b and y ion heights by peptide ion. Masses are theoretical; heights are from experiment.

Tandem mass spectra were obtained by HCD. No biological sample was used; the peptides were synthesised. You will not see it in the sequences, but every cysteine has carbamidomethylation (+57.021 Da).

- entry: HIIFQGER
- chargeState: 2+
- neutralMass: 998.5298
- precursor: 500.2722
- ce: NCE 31
mass,I(rel),label
175.119,6,y1
251.150,43,b2
361.183,3,y3
364.234,5,b3
489.242,4,y4
511.303,2,b4
636.310,21,y5
749.394,100,y6
862.478,33,y7

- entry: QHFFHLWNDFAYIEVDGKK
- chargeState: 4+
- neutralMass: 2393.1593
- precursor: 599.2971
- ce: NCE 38
mass,I(rel),label
147.113,27,y1
266.125,12,b2
275.208,18,y2
332.229,80,y3
349.164,2,b5²⁺
394.729,5,y7²⁺
413.193,8,b3
447.256,60,y4
498.746,5,b7²⁺
546.325,65,y5
555.767,5,b8²⁺
560.262,2,b4
613.281,43,b9²⁺
675.367,100,y6
686.815,15,b10²⁺
697.320,8,b5
722.333,12,b11²⁺
788.451,48,y7
810.405,12,b6
951.515,18,y8
996.484,5,b7
1022.552,5,y9
1225.554,5,b9

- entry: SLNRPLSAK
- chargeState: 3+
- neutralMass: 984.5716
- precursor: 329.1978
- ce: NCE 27
mass,I(rel),label
147.113,21,y1
201.123,8,b2
218.150,7,y2
236.137,1,b4²⁺
258.163,1,y5²⁺
284.664,2,b5²⁺
305.182,8,y3
336.214,4,y6²⁺
341.206,3,b6²⁺
384.722,8,b7²⁺
393.235,100,y7²⁺
418.266,2,y4
449.777,24,y8²⁺
471.267,2,b4
515.319,8,y5
568.320,14,b5
681.404,3,b6
785.463,1,y7

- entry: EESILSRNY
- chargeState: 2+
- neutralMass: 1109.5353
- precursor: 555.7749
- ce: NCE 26
mass,I(rel),label
182.081,10,y1
259.092,18,b2
296.124,3,y2
326.674,2,y5²⁺
346.124,9,b3
383.216,2,y6²⁺
426.732,2,y7²⁺
452.225,10,y3
459.209,4,b4
539.257,76,y4
572.293,2,b5
652.341,100,y5
765.425,14,y6
815.426,2,b7
852.457,42,y7
929.469,2,b8
981.500,1,y8

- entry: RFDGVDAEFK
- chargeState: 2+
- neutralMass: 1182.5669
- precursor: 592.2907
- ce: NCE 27
mass,I(rel),label
147.113,28,y1
294.181,71,y2
304.177,1,b2
345.664,2,b6²⁺
381.182,3,b7²⁺
419.204,19,b3
423.224,4,y3
445.704,2,b8²⁺
476.225,1,b4
494.261,30,y4
575.294,6,b5
609.288,3,y5
690.321,47,b6
761.358,14,b7
765.378,12,y7
880.405,2,y8
890.400,100,b8
1027.473,3,y9
1037.469,34,b9

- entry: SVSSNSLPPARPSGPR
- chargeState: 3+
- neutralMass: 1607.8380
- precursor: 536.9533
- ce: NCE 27
mass,I(rel),label
187.108,12,b2
274.140,2,b3
419.238,1,y8²⁺
467.764,35,y9²⁺
524.307,8,y10²⁺
567.823,13,y11²⁺
624.844,14,y12²⁺
668.360,16,y13²⁺
711.876,100,y14²⁺